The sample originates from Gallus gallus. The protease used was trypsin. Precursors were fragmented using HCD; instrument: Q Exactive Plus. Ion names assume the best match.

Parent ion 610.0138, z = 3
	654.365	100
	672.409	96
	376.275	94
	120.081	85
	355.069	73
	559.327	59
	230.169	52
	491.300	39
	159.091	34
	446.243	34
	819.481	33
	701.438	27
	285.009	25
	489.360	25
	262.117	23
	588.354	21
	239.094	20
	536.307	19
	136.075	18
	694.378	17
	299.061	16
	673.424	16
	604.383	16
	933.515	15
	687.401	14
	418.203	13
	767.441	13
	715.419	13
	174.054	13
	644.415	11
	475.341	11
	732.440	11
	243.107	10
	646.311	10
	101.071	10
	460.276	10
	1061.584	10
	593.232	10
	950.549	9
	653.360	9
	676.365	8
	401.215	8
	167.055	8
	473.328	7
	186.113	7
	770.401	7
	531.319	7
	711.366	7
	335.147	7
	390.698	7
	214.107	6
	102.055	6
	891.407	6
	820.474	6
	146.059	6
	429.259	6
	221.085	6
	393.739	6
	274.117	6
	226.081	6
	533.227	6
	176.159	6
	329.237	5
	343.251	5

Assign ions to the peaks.
376.275 y1 +K(+229.16) | 491.300 y2 +D | 654.365 y3 +Y | 767.441 y4 +I | 446.243 b2 +(+229.16)-TD | 559.327 b3 +L | 672.409 b4 +L | 819.481 b5 +F | 933.515 b6 +N | 1061.584 b7 +Q | 644.415 a4 | 243.107 internal-NQ | 262.117 internal-FN | 101.071 imm(Q) | 120.081 imm(F) | 136.075 imm(Y) | 230.169 cleaved tag

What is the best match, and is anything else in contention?
1. (+229.16)-TDLLFNQIYDK(+229.16) [near certain]

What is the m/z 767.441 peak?
At m/z 767.441 the ion is y4, which denotes the last 4 residues (IYDK), charge 1+.

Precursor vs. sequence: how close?
The m/z should be 610.0134 in theory, so the error is +0.6 ppm.

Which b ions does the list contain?
b2, b3, b4, b5, b6 and b7.

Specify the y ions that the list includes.
y1, y2, y3 and y4.